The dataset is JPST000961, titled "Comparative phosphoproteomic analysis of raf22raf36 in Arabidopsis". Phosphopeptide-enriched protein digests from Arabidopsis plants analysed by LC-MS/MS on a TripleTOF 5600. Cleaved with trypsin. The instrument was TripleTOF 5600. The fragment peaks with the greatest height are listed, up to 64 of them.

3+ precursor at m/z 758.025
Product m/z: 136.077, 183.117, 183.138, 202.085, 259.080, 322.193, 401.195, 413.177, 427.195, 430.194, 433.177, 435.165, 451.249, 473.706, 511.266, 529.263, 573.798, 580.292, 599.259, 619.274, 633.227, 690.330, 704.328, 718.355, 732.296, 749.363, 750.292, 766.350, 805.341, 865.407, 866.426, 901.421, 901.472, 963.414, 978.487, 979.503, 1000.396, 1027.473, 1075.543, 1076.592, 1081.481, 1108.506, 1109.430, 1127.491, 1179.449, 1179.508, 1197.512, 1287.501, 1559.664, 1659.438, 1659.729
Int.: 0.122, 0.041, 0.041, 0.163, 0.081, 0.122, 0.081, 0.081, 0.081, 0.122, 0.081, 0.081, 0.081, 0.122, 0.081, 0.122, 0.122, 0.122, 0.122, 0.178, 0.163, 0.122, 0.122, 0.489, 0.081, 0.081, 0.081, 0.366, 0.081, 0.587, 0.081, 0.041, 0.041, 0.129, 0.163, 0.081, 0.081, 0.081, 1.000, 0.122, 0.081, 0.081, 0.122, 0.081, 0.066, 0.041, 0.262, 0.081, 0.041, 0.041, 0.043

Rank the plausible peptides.
NSDIVEM(ox)ASYAPLFVNTNDR, probability 99%

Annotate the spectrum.
Y immonium = 136.077 | b2 = 202.085 | b4 = 430.194 | b5 = 529.263 | y10^2+ = 573.798 | y5 = 619.274 | y12-17^2+ = 690.330 | y6 = 718.355 | b7 = 805.341 | y7 = 865.407 | b9 = 963.414 | y8 = 978.487 | y18-17^2+ = 1027.473 | y9 = 1075.543 | b10-17 = 1109.430 | b11-18 = 1179.508 | b11 = 1197.512

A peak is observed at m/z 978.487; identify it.
Peak m/z 978.487 -> y8: the last 8 residues (LFVNTNDR), charge 1+.

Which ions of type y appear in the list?
y5, y6, y7, y8, y9 and y10.

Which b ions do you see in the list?
b2, b4, b5, b7, b9 and b11.